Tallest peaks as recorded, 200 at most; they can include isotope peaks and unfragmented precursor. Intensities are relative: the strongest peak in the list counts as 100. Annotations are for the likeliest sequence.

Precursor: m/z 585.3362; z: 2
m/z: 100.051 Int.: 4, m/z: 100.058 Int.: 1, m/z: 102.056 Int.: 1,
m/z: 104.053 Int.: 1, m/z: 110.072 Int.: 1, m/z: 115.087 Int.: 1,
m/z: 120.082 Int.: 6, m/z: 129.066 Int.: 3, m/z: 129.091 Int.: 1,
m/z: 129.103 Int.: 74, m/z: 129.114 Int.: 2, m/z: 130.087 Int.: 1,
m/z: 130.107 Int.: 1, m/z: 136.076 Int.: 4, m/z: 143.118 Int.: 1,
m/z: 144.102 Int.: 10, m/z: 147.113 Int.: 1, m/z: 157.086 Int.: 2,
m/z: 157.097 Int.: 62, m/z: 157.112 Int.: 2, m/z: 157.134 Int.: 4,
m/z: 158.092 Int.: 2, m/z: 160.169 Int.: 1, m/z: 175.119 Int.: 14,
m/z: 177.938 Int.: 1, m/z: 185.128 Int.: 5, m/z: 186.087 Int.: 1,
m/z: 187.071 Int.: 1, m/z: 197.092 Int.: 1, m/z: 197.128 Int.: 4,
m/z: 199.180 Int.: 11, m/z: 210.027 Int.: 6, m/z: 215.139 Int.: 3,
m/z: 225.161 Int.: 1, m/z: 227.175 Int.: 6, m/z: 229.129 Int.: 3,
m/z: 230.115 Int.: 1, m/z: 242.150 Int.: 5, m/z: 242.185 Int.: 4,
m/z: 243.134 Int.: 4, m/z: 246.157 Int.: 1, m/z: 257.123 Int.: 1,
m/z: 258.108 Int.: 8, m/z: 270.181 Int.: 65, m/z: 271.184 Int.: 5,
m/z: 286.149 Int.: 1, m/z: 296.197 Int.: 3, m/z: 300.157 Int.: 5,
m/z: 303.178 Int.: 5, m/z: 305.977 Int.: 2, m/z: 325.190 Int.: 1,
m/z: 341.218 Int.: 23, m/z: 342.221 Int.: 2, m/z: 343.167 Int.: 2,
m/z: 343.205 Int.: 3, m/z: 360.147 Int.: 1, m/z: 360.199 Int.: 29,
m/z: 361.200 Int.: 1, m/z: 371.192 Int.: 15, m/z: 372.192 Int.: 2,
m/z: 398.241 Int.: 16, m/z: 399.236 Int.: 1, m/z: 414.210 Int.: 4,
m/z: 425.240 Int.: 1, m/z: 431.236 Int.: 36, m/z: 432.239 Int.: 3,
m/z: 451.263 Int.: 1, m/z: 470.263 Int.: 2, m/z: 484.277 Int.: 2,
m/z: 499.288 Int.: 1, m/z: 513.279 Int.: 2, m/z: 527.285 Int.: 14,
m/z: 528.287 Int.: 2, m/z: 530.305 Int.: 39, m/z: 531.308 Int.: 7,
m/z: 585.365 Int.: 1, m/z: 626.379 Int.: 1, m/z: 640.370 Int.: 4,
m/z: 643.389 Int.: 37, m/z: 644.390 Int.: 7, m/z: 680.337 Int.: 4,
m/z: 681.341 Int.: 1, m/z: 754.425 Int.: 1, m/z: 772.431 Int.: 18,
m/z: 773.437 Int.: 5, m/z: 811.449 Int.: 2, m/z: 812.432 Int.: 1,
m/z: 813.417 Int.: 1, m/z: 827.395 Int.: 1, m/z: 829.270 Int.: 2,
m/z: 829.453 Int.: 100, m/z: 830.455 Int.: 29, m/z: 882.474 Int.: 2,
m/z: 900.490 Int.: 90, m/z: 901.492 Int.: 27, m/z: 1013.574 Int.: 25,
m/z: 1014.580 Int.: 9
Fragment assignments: 175.119 is y(1), 246.157 is y(2), 303.178 is y(3), 360.199 is y(4), 431.236 is y(5), 530.305 is y(6), 643.389 is y(7), 772.431 is y(8), 829.453 is y(9), 900.490 is y(10), 1013.574 is y(11), 157.097 is b(1), 270.181 is b(2), 341.218 is b(3), 398.241 is b(4), 527.285 is b(5), 640.370 is b(6), 158.092 is y(1)-NH3, 229.129 is y(2)-NH3, 286.149 is y(3)-NH3, 414.210 is y(5)-NH3, 513.279 is y(6)-NH3, 754.425 is y(8)-H2O, 811.449 is y(9)-H2O, 812.432 is y(9)-NH3, 882.474 is y(10)-H2O, 129.103 is a(1), 242.185 is a(2), 499.288 is a(5), 129.066 is AG internal, 157.134 is IA-CO internal, 185.128 is IA internal, 186.087 is AGG internal, 187.071 is GE internal, 215.139 is EL-CO internal, 242.150 is IAG internal, 243.134 is EL internal, 257.123 is AGGA internal, 258.108 is AGE internal, 300.157 is GEL internal, 371.192 is IAGE internal, 102.056 is immonium E, 129.114 is immonium R, 130.107 is a(1) M+1, 271.184 is b(2) M+1, 342.221 is b(3) M+1, 361.200 is y(4) M+1, 372.192 is IAGE internal M+1, 432.239 is y(5) M+1, 528.287 is b(5) M+1, 531.308 is y(6) M+1, 644.390 is y(7) M+1, 773.437 is y(8) M+1, 830.455 is y(9) M+1, 901.492 is y(10) M+1, 1014.580 is y(11) M+1
Match: [+43.0058]-IIAGELVAGGAR - probable, 90%
Molecular formula: C50H88N16O16
Theoretical neutral mass: 1168.6564 Da
Mass error: +1.2 ppm
Backbone bonds with an ion: 11 of 11
Protein match: Ferredoxin/flavodoxin oxidoreductase,alpha subunit (CD630_01160, Q18CK8)
Location: 348-359
Species: Clostridioides difficile
Observed mass: 1168.658 Da

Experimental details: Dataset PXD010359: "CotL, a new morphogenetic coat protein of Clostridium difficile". Species of origin: Clostridioides difficile 630. Recorded for this sample: strain: 630; material: spores; extract: total spore proteins, urea 8 M. The proteins were cleaved with trypsin. Acquisition: HCD on Q Exactive HF.